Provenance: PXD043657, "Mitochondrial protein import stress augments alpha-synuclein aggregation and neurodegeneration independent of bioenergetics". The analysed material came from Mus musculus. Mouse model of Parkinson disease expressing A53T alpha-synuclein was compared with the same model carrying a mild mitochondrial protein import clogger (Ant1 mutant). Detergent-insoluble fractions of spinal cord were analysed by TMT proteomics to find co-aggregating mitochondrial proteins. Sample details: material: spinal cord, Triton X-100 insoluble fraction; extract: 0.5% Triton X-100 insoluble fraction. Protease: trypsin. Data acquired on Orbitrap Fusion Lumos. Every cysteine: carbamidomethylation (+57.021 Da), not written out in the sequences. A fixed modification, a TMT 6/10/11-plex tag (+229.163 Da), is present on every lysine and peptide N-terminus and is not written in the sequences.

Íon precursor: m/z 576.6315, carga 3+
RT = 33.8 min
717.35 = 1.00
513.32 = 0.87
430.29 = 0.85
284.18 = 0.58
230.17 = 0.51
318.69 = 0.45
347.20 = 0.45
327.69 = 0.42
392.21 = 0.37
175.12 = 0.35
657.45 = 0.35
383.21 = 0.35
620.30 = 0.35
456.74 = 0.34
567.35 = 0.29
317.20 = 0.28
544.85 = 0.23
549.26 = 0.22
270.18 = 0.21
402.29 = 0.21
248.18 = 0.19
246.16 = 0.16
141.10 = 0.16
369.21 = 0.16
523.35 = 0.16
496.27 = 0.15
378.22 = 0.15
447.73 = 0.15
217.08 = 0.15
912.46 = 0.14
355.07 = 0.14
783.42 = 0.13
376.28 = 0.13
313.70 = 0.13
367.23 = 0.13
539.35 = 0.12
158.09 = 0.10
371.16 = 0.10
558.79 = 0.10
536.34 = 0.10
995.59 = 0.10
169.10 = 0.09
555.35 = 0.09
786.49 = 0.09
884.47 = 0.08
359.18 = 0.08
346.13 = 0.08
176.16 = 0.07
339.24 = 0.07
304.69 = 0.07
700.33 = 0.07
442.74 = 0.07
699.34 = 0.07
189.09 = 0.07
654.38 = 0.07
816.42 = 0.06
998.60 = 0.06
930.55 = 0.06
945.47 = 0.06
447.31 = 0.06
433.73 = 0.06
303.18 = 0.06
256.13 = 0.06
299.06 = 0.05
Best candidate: SLHSEEVPASDTAR 0.99
PTMs: only the fixed ones; Elemental formula: C69[13C]4H119N20[15N]O27; Monoisotopic mass: 1726.8689 Da; Precursor mass error: +2.2 ppm; Matched intensity: 69%; Cleavages seen: 12 of 13; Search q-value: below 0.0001
Peak identities: 717.35 y7 | 430.29 b2 | 284.18 b3^2 | 230.17 cleaved tag | 318.69 b4-H2O^2 | 347.20 y3 | 327.69 b4^2 | 392.21 b5^2 | 175.12 y1 | 383.21 b5-H2O^2 | 620.30 y6 | 456.74 b6^2 | 567.35 b3 | 317.20 b1 | 549.26 y5 | 402.29 a2 | 246.16 y2 | 141.10 internal-PA-CO | 447.73 b6-H2O^2 | 217.08 internal-SE | 912.46 b6 | 783.42 b5 | 539.35 a3 | 158.09 y1-NH3 | 371.16 internal-PASD | 169.10 internal-PA | 884.47 a6 | 359.18 y7^2 | 346.13 internal-SEE | 700.33 y7-NH3 | 699.34 y7-H2O | 189.09 internal-SE-CO | 654.38 b4 | 816.42 y8 | 945.47 y9 | 256.13 internal-PAS